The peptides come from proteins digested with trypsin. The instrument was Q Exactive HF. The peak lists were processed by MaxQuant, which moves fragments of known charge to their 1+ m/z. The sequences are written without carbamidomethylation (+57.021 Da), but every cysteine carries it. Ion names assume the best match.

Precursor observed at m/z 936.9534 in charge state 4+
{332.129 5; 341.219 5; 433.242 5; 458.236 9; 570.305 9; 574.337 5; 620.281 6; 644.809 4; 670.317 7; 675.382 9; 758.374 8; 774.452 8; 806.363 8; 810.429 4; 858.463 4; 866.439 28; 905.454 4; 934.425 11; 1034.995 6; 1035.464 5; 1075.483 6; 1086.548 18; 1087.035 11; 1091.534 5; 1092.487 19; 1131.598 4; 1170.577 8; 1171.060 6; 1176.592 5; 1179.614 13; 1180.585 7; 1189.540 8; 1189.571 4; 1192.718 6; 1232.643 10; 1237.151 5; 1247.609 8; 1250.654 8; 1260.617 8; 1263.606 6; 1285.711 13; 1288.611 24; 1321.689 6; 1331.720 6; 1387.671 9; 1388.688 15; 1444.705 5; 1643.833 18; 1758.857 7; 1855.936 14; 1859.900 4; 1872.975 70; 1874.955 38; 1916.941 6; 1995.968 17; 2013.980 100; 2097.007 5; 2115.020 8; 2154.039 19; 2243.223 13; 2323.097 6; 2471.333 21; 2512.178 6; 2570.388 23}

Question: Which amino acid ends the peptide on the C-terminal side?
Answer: K = lysine.

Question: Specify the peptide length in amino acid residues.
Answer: It contains 34 residues.

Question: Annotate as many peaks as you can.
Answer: 433.242: y4; 570.305: y5 +H; 1250.654: y10; 1321.689: y11 +A; 1643.833: y14 +GQH; 1758.857: y15 +N[Deamidated]; 1859.900: y16 +T; 1916.941: y17 +G; 2013.980: y18 +P; 2115.020: y19 +T; 620.281: b6; 806.363: b7 +W; 934.425: b8 +Q; 1035.464: b9 +T; 1092.487: b10 +G; 1189.540: b11 +P; 1288.611: b12 +V; 644.809: b12^2; 1387.671: b13 +V; 1232.643: y10-18; 1995.968: y18-18; 2097.007: y19-18; 2154.039: y20-18; 1170.577: y21-18^2; 1171.060: y21-17^2; 1260.617: a12

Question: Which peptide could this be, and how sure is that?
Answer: DGNPVHWQTGPVVWGTPGTN[Deamidated]GQHAYYQLLHQGTK (98%)

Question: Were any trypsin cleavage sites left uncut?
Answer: No missed sites.

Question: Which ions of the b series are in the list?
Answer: b6, b7, b8, b9, b10, b11, b12 and b13.